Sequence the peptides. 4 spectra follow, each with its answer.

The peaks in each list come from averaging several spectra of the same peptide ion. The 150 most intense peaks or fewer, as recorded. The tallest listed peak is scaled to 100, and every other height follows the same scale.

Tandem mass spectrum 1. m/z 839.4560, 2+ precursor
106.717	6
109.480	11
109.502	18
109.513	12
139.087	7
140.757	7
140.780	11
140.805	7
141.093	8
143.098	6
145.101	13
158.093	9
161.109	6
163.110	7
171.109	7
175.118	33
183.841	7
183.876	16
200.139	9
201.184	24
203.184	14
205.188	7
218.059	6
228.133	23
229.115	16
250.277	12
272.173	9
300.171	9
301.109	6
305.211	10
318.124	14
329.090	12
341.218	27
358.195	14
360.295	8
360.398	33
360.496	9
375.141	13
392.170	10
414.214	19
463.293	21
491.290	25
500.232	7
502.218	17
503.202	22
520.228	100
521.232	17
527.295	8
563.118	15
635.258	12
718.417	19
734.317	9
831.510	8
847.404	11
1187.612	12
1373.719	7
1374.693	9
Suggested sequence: (+304.21)-WINLLVDQGC(+57.02)R - 0.99
Modified residues: an iTRAQ 8-plex tag on the N-terminus and carbamidomethylation on C10
Molecular formula: C67[13C]7H120N21[15N]O20S
Bond coverage: 8 of 10
Peak assignments: 158.093 = y1-NH3 | 175.118 = y1 | 301.109 = internal DQG | 305.211 = tag ion | 341.218 = internal INL | 375.141 = y3-NH3 | 392.170 = y3 | 463.293 = a1 | 491.290 = b1 | 502.218 = y4-H2O | 503.202 = y4-NH3 | 520.228 = y4 | 521.232 = y4 M+1 | 635.258 = y5 | 718.417 = b3 | 734.317 = y6 | 831.510 = b4 | 847.404 = y7 | 1187.612 = y10

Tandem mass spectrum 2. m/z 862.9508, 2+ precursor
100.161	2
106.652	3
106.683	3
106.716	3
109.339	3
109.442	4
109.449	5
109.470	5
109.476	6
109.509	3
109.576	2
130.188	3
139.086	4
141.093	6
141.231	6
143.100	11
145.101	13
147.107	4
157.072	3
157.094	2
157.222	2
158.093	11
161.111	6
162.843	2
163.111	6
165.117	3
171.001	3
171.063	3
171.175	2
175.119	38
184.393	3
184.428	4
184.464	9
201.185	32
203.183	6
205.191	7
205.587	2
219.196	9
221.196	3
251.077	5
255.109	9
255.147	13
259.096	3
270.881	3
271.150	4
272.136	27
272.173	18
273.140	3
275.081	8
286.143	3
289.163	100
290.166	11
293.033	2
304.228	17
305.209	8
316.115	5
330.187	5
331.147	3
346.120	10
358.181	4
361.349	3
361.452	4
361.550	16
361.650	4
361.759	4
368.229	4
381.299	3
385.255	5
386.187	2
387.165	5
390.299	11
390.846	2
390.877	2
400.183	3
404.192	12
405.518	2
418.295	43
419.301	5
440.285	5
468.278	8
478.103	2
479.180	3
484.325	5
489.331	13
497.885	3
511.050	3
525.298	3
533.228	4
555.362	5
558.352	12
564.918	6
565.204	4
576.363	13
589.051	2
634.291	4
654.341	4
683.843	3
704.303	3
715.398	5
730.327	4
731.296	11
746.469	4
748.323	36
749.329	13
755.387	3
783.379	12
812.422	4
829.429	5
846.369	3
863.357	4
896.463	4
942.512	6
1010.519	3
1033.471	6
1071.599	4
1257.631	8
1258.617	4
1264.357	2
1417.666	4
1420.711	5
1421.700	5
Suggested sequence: (+304.21)-YGEEINC(+57.02)AVIPR - 0.99
Modified residues: an iTRAQ 8-plex tag on the N-terminus and carbamidomethylation on C7
Molecular formula: C68[13C]7H121N20[15N]O23S
Bond coverage: 11 of 11
Peak assignments: 158.093 = y1-NH3 | 175.119 = y1 | 255.147 = y2-NH3 | 272.173 = y2 | 305.209 = tag ion | 316.115 = internal GEE | 331.147 = internal C(+57.02)AV | 346.120 = internal NC(+57.02)A | 368.229 = y3-NH3 | 385.255 = y3 | 440.285 = a1 | 468.278 = b1 | 484.325 = y4 | 525.298 = b2 | 555.362 = y5 | 654.341 = b3 | 715.398 = y6 | 755.387 = a4 | 783.379 = b4 | 812.422 = y7-NH3 | 829.429 = y7 | 896.463 = b5 | 942.512 = y8 | 1010.519 = b6 | 1257.631 = y11 | 1258.617 = y11 M+1

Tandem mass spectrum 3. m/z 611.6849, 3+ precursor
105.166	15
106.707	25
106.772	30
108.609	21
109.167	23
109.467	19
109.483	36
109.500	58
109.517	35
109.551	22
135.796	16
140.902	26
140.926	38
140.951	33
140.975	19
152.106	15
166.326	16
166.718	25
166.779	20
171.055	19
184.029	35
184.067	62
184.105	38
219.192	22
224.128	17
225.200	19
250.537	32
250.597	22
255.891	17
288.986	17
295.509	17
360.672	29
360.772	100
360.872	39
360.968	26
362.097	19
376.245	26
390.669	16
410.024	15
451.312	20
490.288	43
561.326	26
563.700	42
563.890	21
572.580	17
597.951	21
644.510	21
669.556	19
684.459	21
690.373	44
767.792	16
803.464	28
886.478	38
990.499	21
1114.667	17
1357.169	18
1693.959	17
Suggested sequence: (+304.21)-ANAELTFLSMK(+304.21) - 0.90
Modified residues: an iTRAQ 8-plex tag on the N-terminus and an iTRAQ 8-plex tag on K11
Molecular formula: C68[13C]14H137N19[15N]2O23S
Bond coverage: 6 of 10
Peak assignments: 376.245 = b1 | 451.312 = y1 | 490.288 = b2 | 561.326 = b3 | 690.373 = b4 | 803.464 = b5 | 886.478 = b6-H2O

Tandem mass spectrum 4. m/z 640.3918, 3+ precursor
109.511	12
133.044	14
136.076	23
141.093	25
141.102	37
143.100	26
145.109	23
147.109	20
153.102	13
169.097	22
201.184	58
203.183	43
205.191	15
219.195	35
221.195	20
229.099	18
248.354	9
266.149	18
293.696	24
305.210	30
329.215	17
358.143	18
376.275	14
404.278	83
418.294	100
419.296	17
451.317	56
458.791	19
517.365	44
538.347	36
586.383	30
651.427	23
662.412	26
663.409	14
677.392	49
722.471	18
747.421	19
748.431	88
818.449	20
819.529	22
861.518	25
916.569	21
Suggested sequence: (+304.21)-VIC(+57.02)AIAAPPALSK(+304.21) - 0.99
Modified residues: an iTRAQ 8-plex tag on the N-terminus, carbamidomethylation on C3 and an iTRAQ 8-plex tag on K13
Molecular formula: C73[13C]14H151N21[15N]2O22S
Bond coverage: 11 of 12
Peak assignments: 133.044 = imm. C(cam) | 141.102 = internal AP-CO | 169.097 = internal AP | 266.149 = internal APP | 305.210 = tag ion | 404.278 = b1 | 451.317 = y1 | 458.791 = y6++ | 517.365 = b2 | 538.347 = y2 | 651.427 = y3 | 677.392 = b3 | 722.471 = y4 | 748.431 = b4 | 819.529 = y5 | 861.518 = b5 | 916.569 = y6

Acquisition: The sample was sourced from Arabidopsis thaliana. Fragment ions were generated by HCD.